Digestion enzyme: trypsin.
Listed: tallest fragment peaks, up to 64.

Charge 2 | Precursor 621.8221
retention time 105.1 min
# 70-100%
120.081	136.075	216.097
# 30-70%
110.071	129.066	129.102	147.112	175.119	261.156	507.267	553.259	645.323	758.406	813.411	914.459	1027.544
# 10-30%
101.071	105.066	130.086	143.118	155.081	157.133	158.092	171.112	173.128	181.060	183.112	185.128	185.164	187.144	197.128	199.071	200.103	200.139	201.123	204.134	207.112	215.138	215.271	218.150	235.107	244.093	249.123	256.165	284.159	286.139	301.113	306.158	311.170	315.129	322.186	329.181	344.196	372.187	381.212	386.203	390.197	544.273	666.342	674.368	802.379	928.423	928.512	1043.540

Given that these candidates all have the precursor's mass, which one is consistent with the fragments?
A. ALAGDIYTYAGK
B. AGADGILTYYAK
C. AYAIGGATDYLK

B. Matches (b and y ions) = 4 for A, 11 for B and 2 for C.

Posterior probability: 99%
Explained peaks: 101.071 a2 | 129.066 b2 | 129.102 y1-H2O | 130.086 y1-NH3 | 136.075 Imm-Y | 147.112 y1 | 200.103 b3 | 200.139 y2-H2O | 201.123 y2-NH3 | 218.150 y2 | 244.093 int. GAD | 286.139 int. DGI | 301.113 int. GADG | 315.129 b4 | 381.212 y3 | 544.273 y4 | 645.323 y5 | 758.406 y6 | 928.512 y8 | 1043.540 y9